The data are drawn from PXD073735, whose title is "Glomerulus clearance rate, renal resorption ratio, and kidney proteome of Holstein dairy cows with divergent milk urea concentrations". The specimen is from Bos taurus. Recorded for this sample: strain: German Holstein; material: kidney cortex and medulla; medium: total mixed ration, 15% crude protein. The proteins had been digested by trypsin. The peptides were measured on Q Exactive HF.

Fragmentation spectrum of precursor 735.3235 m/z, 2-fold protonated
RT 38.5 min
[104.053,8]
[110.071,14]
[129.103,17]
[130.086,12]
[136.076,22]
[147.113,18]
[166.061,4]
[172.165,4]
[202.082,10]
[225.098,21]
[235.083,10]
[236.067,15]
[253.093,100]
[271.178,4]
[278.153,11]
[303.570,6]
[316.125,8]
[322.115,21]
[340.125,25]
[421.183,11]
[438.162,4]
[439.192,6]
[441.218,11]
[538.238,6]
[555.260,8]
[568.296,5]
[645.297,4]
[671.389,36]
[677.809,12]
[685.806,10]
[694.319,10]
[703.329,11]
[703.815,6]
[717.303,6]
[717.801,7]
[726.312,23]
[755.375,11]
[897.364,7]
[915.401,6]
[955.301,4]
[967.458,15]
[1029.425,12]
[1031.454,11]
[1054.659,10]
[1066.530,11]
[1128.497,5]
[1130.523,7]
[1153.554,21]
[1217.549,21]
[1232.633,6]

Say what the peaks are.
104.053 = immonium M; 110.071 = immonium H; 129.103 = y1-18; 130.086 = y1-17; 136.076 = immonium Y; 147.113 = y1; 225.098 = a2; 235.083 = b2-18; 253.093 = b2; 278.153 = y2; 322.115 = b3-18; 340.125 = b3; 421.183 = b4-18; 439.192 = b4; 441.218 = y3; 538.238 = y4-17; 555.260 = y4; 677.809 = y11(2+); 703.329 = p-64(2+); 726.312 = p-18(2+); 755.375 = y6; 967.458 = y8-64; 1029.425 = b9; 1031.454 = y8; 1066.530 = y9-64; 1128.497 = b10-64; 1130.523 = y9; 1153.554 = y10-64; 1217.549 = y10

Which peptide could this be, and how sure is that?
DHSVM(ox)ESLNYMK [99%]

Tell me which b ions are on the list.
b2, b3, b4 and b9.